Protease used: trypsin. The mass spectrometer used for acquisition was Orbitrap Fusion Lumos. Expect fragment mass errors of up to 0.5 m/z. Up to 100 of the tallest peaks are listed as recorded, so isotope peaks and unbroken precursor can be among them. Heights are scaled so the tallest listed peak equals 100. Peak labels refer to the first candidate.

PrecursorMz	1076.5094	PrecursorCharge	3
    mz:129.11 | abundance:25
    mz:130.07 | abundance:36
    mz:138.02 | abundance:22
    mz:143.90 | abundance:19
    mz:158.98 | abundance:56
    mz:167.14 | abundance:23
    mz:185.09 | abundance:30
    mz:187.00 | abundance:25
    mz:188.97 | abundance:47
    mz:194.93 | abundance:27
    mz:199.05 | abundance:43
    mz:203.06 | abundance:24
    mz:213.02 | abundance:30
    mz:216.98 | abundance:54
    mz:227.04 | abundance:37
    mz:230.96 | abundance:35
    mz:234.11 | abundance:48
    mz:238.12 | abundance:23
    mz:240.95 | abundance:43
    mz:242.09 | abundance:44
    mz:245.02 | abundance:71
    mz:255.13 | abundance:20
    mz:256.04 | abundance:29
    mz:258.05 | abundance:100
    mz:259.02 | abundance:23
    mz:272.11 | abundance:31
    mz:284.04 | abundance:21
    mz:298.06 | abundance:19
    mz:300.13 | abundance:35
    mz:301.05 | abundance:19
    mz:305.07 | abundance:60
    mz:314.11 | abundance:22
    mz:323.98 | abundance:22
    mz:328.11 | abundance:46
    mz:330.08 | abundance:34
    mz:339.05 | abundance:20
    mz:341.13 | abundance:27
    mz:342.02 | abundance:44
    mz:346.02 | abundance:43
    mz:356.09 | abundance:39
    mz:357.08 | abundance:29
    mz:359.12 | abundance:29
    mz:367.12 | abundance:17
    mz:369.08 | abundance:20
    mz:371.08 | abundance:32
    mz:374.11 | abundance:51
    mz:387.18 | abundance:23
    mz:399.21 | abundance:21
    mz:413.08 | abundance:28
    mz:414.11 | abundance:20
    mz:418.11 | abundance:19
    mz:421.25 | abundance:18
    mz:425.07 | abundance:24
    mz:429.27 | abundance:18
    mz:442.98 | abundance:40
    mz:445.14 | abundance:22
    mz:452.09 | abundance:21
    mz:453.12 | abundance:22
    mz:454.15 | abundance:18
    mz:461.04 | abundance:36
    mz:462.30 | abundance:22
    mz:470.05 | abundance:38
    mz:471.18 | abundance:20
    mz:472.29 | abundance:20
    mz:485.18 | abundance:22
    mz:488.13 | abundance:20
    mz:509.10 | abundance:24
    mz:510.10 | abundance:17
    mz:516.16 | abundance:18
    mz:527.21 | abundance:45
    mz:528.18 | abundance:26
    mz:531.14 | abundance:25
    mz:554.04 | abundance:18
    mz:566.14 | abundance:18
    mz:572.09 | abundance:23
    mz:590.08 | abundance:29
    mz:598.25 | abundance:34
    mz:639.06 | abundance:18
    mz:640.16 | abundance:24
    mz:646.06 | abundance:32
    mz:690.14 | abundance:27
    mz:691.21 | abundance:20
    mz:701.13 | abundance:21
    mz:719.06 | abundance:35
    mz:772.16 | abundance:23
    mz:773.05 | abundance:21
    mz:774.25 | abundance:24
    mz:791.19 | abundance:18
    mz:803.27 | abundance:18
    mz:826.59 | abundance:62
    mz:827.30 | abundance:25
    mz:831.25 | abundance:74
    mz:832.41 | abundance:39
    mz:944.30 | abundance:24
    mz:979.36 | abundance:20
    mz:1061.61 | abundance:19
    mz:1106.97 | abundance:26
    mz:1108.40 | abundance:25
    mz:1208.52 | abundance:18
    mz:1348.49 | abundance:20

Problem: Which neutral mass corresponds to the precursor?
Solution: Mass (neutral) 3226.506 Da, computed as (m/z − 1.00728) × 3.

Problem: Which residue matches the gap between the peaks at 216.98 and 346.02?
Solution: The two peaks differ by 129.04; this matches glutamate (E), residue mass 129.04.

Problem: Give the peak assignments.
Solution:
- imm W, 158.98
- a2, 188.97
- b2, 216.98
- y2, 234.11
- y3, 305.07
- b3, 346.02
- y4, 418.11
- b4, 461.04
- y5, 531.14
- b5-H2O, 572.09
- b5, 590.08
- b6-H2O, 701.13
- b6, 719.06
- b7-H2O, 772.16
- y7, 774.25
- y16 2+, 826.59
- y8, 831.25
- y8 isotope, 832.41
- y11, 1208.52

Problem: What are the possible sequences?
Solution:
* DTEDEEAWIQETEPSATSTYLGKDLIASK (99%)

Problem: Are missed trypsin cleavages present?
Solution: Yes; the enzyme missed 1, after K23.

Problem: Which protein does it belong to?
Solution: Spectrin alpha chain, erythrocytic 1 (SPTA1, P02549), residues 801 to 829.